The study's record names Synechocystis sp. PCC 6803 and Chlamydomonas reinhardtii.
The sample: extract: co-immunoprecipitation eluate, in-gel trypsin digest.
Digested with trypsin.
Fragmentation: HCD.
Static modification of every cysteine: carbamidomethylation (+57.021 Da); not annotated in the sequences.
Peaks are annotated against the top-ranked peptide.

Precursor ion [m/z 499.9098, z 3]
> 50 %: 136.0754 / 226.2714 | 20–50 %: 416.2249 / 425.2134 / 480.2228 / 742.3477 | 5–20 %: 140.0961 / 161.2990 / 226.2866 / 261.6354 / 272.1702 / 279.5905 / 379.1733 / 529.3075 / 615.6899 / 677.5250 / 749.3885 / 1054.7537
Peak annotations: 136.0754: imm. Y, 261.6354: b5(2+), 379.1733: y3, 416.2249: y4-CH4SO, 425.2134: b4, 480.2228: y4, 529.3075: y5-CH4SO, 742.3477: b7, 749.3885: y7-CH4SO
ID: HTSVPYGYLTGM[Oxidation]R
Confidence: 90%
Modifications: oxidation on M12
Error: -0.4 ppm
Explained intensity: 56%
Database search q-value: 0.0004
Taxon: Chlamydomonas reinhardtii
Observed mass: 1496.708 Da